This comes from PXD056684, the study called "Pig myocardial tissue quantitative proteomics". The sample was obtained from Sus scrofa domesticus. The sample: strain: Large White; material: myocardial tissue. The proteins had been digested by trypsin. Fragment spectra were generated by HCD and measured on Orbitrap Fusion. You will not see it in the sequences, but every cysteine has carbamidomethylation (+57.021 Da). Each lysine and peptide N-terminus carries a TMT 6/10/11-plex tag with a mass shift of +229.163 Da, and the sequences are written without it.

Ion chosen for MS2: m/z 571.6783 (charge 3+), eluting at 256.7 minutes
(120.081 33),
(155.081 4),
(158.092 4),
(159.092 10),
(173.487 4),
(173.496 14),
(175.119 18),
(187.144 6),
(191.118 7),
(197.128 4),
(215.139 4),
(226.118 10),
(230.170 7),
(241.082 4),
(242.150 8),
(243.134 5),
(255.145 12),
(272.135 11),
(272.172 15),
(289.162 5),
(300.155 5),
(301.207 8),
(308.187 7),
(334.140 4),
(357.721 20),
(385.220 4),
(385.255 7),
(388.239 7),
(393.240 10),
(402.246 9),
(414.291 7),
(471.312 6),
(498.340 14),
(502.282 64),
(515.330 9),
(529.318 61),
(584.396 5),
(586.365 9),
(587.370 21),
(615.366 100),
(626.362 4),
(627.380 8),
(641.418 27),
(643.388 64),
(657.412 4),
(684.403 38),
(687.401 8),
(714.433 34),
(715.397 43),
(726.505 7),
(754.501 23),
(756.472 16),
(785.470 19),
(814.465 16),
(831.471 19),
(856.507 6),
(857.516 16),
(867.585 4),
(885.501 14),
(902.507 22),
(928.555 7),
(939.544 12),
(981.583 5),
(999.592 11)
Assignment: SANLVAATLGAILNR [99%]
PTMs: only the fixed ones; Molecular formula: C72[13C]4H134N21[15N]O22; Intensity explained: 49%; Observed mass: 1712.013 Da; Order taken from the database: S1-A2
Fragment matches:
615.366  b4
643.388  y6
502.282  b3
714.433  b5
587.370  a4
785.470  b6
175.119  y1
756.472  y7
857.516  y8
939.544  b8-H2O
999.592  y10
272.135  y2-NH3
586.365  y5
402.246  y3
515.330  y4
242.150  int(VAA)
230.170  cleaved tag
388.239  b2
928.555  y9
856.507  b7
187.144  int(TL-CO)
289.162  y2
981.583  y10-H2O
158.092  y1-NH3
215.139  int(TL)
385.220  y3-NH3
626.362  y6-NH3
197.128  int(TL-H2O)
Likely interfering peptide: AIDWVAFGEIIPR, 3+, precursor 572.66. Ions: y2 272.172, y3 385.255, b2 414.291, y4 498.340, b3 529.318, y5 627.380, y6 684.403, b4 715.397, b5 814.465, y7 831.471, b6 885.501, y8 902.507